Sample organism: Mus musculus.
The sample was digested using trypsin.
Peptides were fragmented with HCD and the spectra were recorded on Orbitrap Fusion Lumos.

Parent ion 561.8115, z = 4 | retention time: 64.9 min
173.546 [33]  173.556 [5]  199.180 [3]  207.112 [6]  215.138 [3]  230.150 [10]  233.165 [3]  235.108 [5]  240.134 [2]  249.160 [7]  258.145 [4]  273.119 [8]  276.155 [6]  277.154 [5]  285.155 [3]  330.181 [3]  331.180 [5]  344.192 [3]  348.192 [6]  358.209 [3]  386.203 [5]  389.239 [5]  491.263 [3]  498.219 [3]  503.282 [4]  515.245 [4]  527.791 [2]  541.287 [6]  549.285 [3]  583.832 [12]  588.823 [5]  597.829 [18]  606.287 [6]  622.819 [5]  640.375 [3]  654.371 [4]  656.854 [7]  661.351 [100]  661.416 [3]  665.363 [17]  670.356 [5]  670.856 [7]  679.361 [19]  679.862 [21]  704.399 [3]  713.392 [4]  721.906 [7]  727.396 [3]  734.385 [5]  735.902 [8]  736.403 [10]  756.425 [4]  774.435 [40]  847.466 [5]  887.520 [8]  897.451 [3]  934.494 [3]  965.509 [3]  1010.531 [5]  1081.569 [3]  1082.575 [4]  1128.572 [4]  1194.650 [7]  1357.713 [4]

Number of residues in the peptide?
Residue count: 19.

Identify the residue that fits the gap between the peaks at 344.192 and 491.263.
Peak-to-peak difference 147.071; matches phenylalanine (F), residue mass 147.068.

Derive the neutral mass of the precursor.
2243.217 Da = 4 × (m/z − 1.00728).

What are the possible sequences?
TKNFDKLSFLYLITGNLEK, probability 99%

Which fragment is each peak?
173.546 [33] [n/a]  173.556 [5] [n/a]  199.180 [3] [n/a]  207.112 [6] [internal SF-CO]  215.138 [3] [internal IT]  230.150 [10] [b2]  233.165 [3] [n/a]  235.108 [5] [internal SF]  240.134 [2] [n/a]  249.160 [7] [internal LY-CO]  258.145 [4] [y2-H2O]  273.119 [8] [internal TGN]  276.155 [6] [y2]  277.154 [5] [internal LY]  285.155 [3] [internal GNL]  330.181 [3] [internal LSF-H2O]  331.180 [5] [y6 2+]  344.192 [3] [b3]  348.192 [6] [internal LSF]  358.209 [3] [n/a]  386.203 [5] [internal ITGN]  389.239 [5] [y3]  491.263 [3] [b4]  498.219 [3] [n/a]  503.282 [4] [y4]  515.245 [4] [n/a]  527.791 [2] [n/a]  541.287 [6] [b9 2+]  549.285 [3] [n/a]  583.832 [12] [n/a]  588.823 [5] [b10-H2O 2+]  597.829 [18] [b10 2+]  606.287 [6] [b5]  622.819 [5] [n/a]  640.375 [3] [n/a]  654.371 [4] [n/a]  656.854 [7] [n/a]  661.351 [100] [y6]  661.416 [3] [n/a]  665.363 [17] [n/a]  670.356 [5] [b11-H2O 2+]  670.856 [7] [b11-H2O 2+ M+1]  679.361 [19] [b11 2+]  679.862 [21] [b11 2+ M+1]  704.399 [3] [n/a]  713.392 [4] [n/a]  721.906 [7] [n/a]  727.396 [3] [b12-NH3 2+]  734.385 [5] [b6]  735.902 [8] [b12 2+]  736.403 [10] [b12 2+ M+1]  756.425 [4] [y7-H2O]  774.435 [40] [y7]  847.466 [5] [b7]  887.520 [8] [y8]  897.451 [3] [n/a]  934.494 [3] [b8]  965.509 [3] [n/a]  1010.531 [5] [n/a]  1081.569 [3] [b9]  1082.575 [4] [b9 M+1]  1128.572 [4] [n/a]  1194.650 [7] [b10]  1357.713 [4] [b11]

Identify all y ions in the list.
y2, y3, y4, y6, y7 and y8.

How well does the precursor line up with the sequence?
The calculated m/z equals 561.8123; accordingly, the error equals -1.5 ppm.